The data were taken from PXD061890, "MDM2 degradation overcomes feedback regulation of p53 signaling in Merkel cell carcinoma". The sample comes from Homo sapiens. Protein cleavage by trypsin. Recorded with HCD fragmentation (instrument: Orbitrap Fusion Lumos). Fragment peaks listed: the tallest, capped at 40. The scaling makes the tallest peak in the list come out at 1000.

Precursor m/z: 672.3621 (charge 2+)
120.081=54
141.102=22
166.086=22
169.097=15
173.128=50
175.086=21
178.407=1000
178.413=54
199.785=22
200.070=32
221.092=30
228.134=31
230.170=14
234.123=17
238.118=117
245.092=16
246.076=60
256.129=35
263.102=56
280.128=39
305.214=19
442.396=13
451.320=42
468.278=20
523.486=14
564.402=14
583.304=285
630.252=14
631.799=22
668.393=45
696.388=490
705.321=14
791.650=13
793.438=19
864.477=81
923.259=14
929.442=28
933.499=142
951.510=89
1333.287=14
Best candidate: [TMTpro]-YDLPASINF (near certain)
PTMs: a TMTpro tag on the N-terminus | Elemental formula: C57[13C]7H95N11[15N]2O18 | Theoretical neutral mass: 1342.7094 Da | Share of listed intensity explained: 51% | Cleavages seen: 8 of 8 | Source protein: Lysosomal acid lipase/cholesteryl ester hydrolase (LIPA, P38571) | Location: 150-158 | Species: Homo sapiens | Residues whose order the peaks leave open: none
Matched peaks: {"166.086": "y1", "280.128": "y2", "468.278": "b1", "583.304": "b2", "696.388": "b3", "793.438": "b4", "864.477": "b5", "951.510": "b6", "263.102": "y2-NH3", "933.499": "b6-H2O", "668.393": "a3", "141.102": "int(PA-CO)", "169.097": "int(PA)", "228.134": "int(IN)", "238.118": "int(PAS-H2O)", "256.129": "int(PAS)", "120.081": "F immonium", "305.214": "cleaved tag"}